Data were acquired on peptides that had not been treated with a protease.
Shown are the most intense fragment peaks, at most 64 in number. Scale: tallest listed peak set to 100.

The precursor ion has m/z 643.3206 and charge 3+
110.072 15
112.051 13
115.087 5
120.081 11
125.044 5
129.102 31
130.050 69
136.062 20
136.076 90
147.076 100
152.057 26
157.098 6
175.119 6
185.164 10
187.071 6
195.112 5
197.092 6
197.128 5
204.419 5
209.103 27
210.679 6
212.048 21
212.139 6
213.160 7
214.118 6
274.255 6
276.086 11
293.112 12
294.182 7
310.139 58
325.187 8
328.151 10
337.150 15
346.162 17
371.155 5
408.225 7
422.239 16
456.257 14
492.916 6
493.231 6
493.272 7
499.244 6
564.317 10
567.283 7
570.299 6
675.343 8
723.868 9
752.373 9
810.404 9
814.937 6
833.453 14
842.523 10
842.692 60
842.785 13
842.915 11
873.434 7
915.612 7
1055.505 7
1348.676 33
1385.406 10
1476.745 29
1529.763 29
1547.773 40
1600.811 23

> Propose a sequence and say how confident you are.
AHHFGKEFTPPVQAAYQ [secure]

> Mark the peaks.
147.076 = y1, 310.139 = y2, 209.103 = b2, 346.162 = b3, 493.231 = b4, 1055.505 = b9, 1348.676 = b12, 1476.745 = b13, 1547.773 = b14, 130.050 = y1-NH3, 293.112 = y2-NH3, 328.151 = b3-H2O, 1529.763 = b14-H2O, 1600.811 = b15-H2O, 195.112 = PP internal, 197.128 = PV internal, 294.182 = PPV internal, 325.187 = PVQ internal, 422.239 = PPVQ internal, 564.317 = PPVQAA internal, 110.072 = Imm-H, 120.081 = Imm-F, 136.076 = Imm-Y